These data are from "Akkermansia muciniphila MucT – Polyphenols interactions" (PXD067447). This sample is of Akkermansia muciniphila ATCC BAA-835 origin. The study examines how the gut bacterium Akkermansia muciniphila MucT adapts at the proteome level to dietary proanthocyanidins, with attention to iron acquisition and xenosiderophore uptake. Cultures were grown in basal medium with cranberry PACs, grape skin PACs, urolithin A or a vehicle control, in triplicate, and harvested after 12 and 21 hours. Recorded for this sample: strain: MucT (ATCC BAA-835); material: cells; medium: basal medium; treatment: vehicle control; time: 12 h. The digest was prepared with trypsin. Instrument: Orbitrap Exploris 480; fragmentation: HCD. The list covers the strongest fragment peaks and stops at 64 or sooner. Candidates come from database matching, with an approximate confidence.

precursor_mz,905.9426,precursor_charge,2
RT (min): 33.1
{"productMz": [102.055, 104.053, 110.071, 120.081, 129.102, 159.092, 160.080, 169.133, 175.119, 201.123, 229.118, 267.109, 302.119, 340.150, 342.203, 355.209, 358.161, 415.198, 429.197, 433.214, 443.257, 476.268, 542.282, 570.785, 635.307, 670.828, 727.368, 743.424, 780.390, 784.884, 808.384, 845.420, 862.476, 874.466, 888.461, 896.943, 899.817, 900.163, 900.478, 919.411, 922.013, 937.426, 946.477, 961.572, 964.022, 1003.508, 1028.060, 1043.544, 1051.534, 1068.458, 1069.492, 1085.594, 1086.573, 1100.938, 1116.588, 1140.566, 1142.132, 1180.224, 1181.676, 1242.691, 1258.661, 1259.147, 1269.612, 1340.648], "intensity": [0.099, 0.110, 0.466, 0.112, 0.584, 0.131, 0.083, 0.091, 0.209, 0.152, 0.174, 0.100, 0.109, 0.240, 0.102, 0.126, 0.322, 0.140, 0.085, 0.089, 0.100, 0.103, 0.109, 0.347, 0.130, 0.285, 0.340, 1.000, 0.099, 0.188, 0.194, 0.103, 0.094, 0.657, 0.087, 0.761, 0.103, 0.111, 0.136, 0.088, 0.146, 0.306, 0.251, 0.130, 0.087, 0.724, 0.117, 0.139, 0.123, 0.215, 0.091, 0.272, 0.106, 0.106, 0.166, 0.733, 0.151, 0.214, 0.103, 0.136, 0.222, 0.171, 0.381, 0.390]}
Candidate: ELDIAEHEMPGLMAVR
Est. probability: 99%
Alternatives: none in contention
PTMs: none
Elemental formula: C77H127N21O25S2
Mass error: -2.6 ppm
Explained intensity: 65%
From protein: Adenosylhomocysteinase (ahcY, B2UR10)
Order taken from the database: E1-L2, P10-L12, M13-V15
Ions assigned: y1 (175.119) | y4 (476.268) | y7 (743.424) | y8 (874.466) | y9 (1003.508) | y10 (1140.566) | y10^2 (570.785) | y11 (1269.612) | y11^2 (635.307) | y12 (1340.648) | y12^2 (670.828) | y13^2 (727.368) | y14^2 (784.884) | b3 (358.161) | b5 (542.282) | b7 (808.384) | b8 (937.426) | b9 (1068.458) | b3-18 (340.150) | b8-18 (919.411) | a1 (102.055) | a7 (780.390) | p-18^2 (896.943) | internal LD-28 (201.123) | internal LD (229.118) | internal EH (267.109) | internal LDI (342.203) | internal DIAE (429.197) | imm(M) (104.053) | imm(H) (110.071)
Probably mixed in: MTSLIDKNTRLVVQGITGSAGAFHAK, 3+, precursor 905.83. Ions: y3 (355.209) | b4 (433.214) | y10 (946.477) | y12 (1116.588)